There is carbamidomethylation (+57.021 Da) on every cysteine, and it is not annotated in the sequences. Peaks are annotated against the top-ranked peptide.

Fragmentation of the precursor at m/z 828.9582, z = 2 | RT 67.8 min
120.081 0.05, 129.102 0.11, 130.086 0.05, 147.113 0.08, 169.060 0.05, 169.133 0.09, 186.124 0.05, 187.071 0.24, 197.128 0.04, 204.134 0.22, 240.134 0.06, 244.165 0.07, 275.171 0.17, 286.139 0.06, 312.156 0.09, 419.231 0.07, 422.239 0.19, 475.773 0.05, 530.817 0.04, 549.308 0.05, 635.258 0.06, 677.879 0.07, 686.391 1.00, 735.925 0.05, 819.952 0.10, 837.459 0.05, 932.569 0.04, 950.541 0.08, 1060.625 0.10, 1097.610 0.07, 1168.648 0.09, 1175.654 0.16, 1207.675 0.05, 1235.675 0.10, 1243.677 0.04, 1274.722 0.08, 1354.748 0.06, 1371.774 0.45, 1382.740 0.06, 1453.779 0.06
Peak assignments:
ion	m/z
y(1)	147.113
y(2)	204.134
y(3)	275.171
y(4)	422.239
y(8)	932.569
y(9)	1060.625
y(9)^2+	530.817
y(10)	1175.654
y(11)	1274.722
y(12)	1371.774
y(12)^2+	686.391
y(13)^2+	735.925
b(2)	187.071
b(3)	286.139
b(11)	1235.675
b(12)	1382.740
b(13)	1453.779
y(1)-18	129.102
y(1)-17	130.086
y(2)-18	186.124
y(12)-17	1354.748
y(12)-17^2+	677.879
b(2)-18	169.060
a(11)	1207.675
parent-18^2+	819.952
int. VP-28	169.133
int. VP	197.128
int. PVD	312.156
imm. F	120.081
Candidates, best first: {"EGVPVDQQRLIFAGK": "secure"}
Formula: C74H121N21O22 | Precursor error: +1.4 ppm | Intensity explained: 85% | Measured neutral mass: 1655.902 Da | Order taken from the database: E1-G2, Q8-I11

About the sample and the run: Digested with trypsin. Peptides were fragmented with HCD and the spectra were recorded on Orbitrap Exploris 480.